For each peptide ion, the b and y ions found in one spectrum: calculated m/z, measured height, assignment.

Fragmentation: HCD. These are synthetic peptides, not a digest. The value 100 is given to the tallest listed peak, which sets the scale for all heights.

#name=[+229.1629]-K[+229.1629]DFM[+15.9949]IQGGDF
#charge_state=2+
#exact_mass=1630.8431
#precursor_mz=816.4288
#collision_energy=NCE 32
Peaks
{619.354, 100.0} "b6^2"
{733.889, 100.0} "b9^2"
{555.325, 42.6} "b5^2"
{647.865, 31.9} "b7^2"
{676.376, 27.7} "b8^2"
{996.559, 23.4} "b4"
{849.523, 19.2} "b3"
{523.215, 17.0} "y5"
{1109.643, 14.9} "b5"
{166.086, 10.6} "y1"
{281.113, 10.6} "y2"
{1237.702, 6.4} "b6"
{395.156, 4.3} "y4"
{636.299, 4.3} "y6"
{930.403, 2.1} "y8"

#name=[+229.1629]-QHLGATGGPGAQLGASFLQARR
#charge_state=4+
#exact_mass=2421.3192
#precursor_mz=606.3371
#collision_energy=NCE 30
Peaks
{793.432, 100.0} "y16^2"
{907.985, 82.0} "y19^2"
{495.288, 72.0} "b2"
{736.410, 67.0} "y14^2"
{843.955, 61.0} "y17^2"
{333.200, 56.0} "b4^2"
{491.276, 49.0} "y14^3"
{368.719, 41.0} "b5^2"
{764.921, 40.0} "y15^2"
{476.264, 30.0} "b8^2"
{687.884, 27.0} "y13^2"
{879.474, 26.0} "y18^2"
{304.690, 22.0} "b3^2"
{248.147, 18.0} "b2^2"
{623.854, 17.0} "y11^2"
{419.243, 16.0} "b6^2"
{553.301, 15.0} "b10^2"
{659.373, 14.0} "y12^2"
{175.119, 12.0} "y1"
{503.283, 12.0} "y9^2"
{559.825, 12.0} "y10^2"
{951.521, 12.0} "b8"
{120.081, 11.0} "Imm-F"
{608.372, 10.0} "b3"
{447.753, 9.0} "b7^2"
{510.283, 9.0} "y15^3"
{665.393, 9.0} "b4"
{358.229, 8.0} "b1"
{588.820, 7.0} "b11^2"
{652.849, 7.0} "b12^2"
{643.354, 6.0} "y20^3"
{964.527, 6.0} "y20^2"
{439.254, 5.0} "y7^2"
{562.973, 5.0} "y17^3"
{894.500, 5.0} "b7"
{709.391, 4.0} "b13^2"
{737.902, 4.0} "b14^2"

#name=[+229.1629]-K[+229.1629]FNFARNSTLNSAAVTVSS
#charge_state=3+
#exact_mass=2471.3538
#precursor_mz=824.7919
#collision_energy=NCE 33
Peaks
{991.055, 100.0} "b14^2"
{955.536, 51.2} "b13^2"
{193.082, 34.9} "y2"
{920.018, 27.9} "b12^2"
{1040.589, 25.6} "b15^2"
{876.501, 20.9} "b11^2"
{819.480, 13.9} "b10^2"
{1091.113, 13.9} "b16^2"
{292.150, 7.0} "y3"
{587.428, 7.0} "b1"
{106.050, 4.6} "y1"
{393.198, 4.6} "y4"
{424.773, 4.6} "b3^2"
{563.304, 4.6} "y6"
{712.414, 4.6} "b8^2"
{762.938, 4.6} "b9^2"
{294.218, 2.3} "b1^2"
{668.898, 2.3} "b7^2"
{948.500, 2.3} "y10"